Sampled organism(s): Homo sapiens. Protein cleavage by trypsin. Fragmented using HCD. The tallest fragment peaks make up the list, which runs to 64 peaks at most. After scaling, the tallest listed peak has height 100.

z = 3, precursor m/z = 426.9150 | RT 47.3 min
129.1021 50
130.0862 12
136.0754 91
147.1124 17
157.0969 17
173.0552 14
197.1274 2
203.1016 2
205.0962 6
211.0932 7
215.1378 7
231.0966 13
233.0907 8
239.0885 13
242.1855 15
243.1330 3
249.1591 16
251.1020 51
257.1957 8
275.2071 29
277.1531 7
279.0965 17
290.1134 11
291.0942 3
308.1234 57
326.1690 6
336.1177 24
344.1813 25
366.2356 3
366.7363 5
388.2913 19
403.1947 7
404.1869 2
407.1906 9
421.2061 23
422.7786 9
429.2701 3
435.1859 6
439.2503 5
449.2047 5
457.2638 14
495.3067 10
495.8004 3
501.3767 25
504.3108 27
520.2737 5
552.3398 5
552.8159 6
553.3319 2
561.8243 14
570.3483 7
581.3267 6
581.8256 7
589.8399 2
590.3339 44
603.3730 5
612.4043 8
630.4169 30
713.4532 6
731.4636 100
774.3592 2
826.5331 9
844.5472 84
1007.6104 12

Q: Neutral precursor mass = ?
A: Using (m/z − 1.00728) × 3, the mass is 1277.723 Da.

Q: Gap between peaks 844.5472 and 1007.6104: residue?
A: The match is tyrosine (Y): gap 163.0632, residue mass 163.0633.

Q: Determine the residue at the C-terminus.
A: K (lysine).

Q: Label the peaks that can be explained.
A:
- y1, 147.1124
- y2, 275.2071
- y3, 388.2913
- y4, 501.3767
- y5, 630.4169
- y6, 731.4636
- y6(2+), 366.2356
- y7, 844.5472
- y7(2+), 422.7786
- y8, 1007.6104
- y8(2+), 504.3108
- y9(2+), 561.8243
- y10(2+), 590.3339
- b2, 157.0969
- b4, 435.1859
- y1-NH3, 130.0862
- y2-H2O, 257.1957
- y5-H2O, 612.4043
- y6-H2O, 713.4532
- y7-H2O, 826.5331
- y8-H2O(2+), 495.3067
- y8-NH3(2+), 495.8004
- y9-H2O(2+), 552.8159
- y10-H2O(2+), 581.3267
- y10-NH3(2+), 581.8256
- a2, 129.1021
- a4, 407.1906
- internal GN(+0.98), 173.0552
- internal LT-H2O, 197.1274
- internal TE-CO, 203.1016
- internal LT, 215.1378
- internal TE, 231.0966
- internal LK, 242.1855
- internal EL, 243.1330
- internal YL-CO, 249.1591
- internal N(+0.98)Y-CO, 251.1020
- internal YL, 277.1531
- internal N(+0.98)Y, 279.0965
- internal LTE-H2O, 326.1690
- internal GN(+0.98)Y, 336.1177
- internal LTE, 344.1813
- internal GN(+0.98)YL, 449.2047
- internal LTEL, 457.2638
- Imm-Y, 136.0754

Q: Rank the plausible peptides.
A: VGN(+0.98)YLTELLKK - very high

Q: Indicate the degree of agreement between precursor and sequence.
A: From the calculated m/z, 426.9150, an error of +0.1 ppm follows.

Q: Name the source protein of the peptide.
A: Ethanolamine-phosphate phospho-lyase (ETNPPL, Q8TBG4), residues 339 to 349.

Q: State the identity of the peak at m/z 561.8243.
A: m/z: 561.8243 | Ion: y9(2+) | Description: the last 9 residues (NYLTELLKK), charge 2+

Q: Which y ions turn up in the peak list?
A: y1, y2, y3, y4, y5, y6, y7, y8, y9 and y10.